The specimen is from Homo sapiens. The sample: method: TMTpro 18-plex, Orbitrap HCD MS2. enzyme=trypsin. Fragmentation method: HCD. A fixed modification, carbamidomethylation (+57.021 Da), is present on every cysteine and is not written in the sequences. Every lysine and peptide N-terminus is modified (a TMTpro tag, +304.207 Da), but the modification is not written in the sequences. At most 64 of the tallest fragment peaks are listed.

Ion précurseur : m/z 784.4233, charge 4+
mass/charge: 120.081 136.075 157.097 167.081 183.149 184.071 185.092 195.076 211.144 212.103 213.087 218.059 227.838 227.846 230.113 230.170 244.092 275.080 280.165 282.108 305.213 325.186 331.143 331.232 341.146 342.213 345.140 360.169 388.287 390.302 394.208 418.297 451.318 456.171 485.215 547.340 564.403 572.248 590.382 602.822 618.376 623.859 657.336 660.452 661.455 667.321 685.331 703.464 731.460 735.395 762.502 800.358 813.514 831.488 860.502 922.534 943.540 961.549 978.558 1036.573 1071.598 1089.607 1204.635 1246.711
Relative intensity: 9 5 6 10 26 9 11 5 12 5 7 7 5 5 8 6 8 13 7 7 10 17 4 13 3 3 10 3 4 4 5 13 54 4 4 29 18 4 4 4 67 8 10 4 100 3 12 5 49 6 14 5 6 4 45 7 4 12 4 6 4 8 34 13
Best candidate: LEAIETQDPSLGCGLPLNCTPIK
ID confidence: confident, 99%
Chemical formula: C124[13C]14H230N30[15N]4O43S2
Mass error: -0.2 ppm
Explained intensity: 83%
Bond coverage: 15 of 22
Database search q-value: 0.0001
Protein match: Histone chaperone ASF1B (ASF1B, Q9NVP2)
Species: Homo sapiens
Residues the ladder does not order: P9-L15, P16-L17
Marked peaks: internal-PS-CO = 157.097, internal-PS-H2O = 167.081, internal-LP-CO = 183.149, internal-PS = 185.092, internal-LP = 211.144, internal-TQ-H2O = 212.103, internal-DP = 213.087, internal-GC = 218.059, internal-TQ = 230.113, internal-QD = 244.092, internal-NC = 275.080, tag ion = 305.213, internal-PLN = 325.186, internal-LGC = 331.143, y3 2+ = 331.232, internal-QDP = 341.146, internal-TQD = 345.140, a1 = 390.302, b1 = 418.297, y1 = 451.318, internal-PLNC = 485.215, b2 = 547.340, y2 = 564.403, internal-PSLGCG = 572.248, a3 = 590.382, b3 = 618.376, y8 2+ = 623.859, y3 = 661.455, a4 = 703.464, b4 = 731.460, y4 = 762.502, b5 = 860.502, y5 = 922.534, b6-H2O = 943.540, b6 = 961.549, y6 = 1036.573, b7-H2O = 1071.598, b7 = 1089.607, b8 = 1204.635, y8 = 1246.711